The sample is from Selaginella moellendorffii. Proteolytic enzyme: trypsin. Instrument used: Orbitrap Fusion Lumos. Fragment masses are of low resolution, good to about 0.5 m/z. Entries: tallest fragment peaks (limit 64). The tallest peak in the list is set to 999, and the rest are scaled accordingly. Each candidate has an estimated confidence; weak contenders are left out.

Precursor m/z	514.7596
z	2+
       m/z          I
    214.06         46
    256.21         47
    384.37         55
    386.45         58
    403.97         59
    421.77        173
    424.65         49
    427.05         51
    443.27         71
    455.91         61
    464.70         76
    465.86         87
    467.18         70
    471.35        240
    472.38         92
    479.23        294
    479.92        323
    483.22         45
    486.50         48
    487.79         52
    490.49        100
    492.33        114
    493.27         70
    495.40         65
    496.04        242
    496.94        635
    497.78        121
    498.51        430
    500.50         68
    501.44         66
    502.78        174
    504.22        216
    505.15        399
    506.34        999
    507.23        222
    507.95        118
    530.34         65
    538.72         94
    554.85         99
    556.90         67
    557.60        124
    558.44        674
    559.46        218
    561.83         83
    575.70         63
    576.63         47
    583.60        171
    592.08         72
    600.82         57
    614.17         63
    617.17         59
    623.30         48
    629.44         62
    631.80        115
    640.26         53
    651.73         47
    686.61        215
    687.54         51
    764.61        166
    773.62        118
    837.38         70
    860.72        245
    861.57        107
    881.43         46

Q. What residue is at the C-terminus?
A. Arginine (R)

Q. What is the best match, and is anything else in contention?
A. APSSGAPATGGR (0.99)

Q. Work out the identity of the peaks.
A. 558.44 -> y6, 629.44 -> y7, 686.61 -> y8, 773.62 -> y9, 860.72 -> y10, 256.21 -> b3, 471.35 -> b6, 472.38 -> b6 13C, 559.46 -> y6 13C, 687.54 -> y8 13C, 861.57 -> y10 13C

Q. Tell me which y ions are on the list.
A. y6, y7, y8, y9 and y10.

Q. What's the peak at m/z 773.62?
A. The ion y9 accounts for m/z 773.62: the last 9 residues (SGAPATGGR), charge 1+.

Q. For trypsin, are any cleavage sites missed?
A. None.

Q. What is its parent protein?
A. Elongation factor Ts (SELMODRAFT_60716, D8QTN3), residues 114 to 125; it is shared, with other genes numbering 1.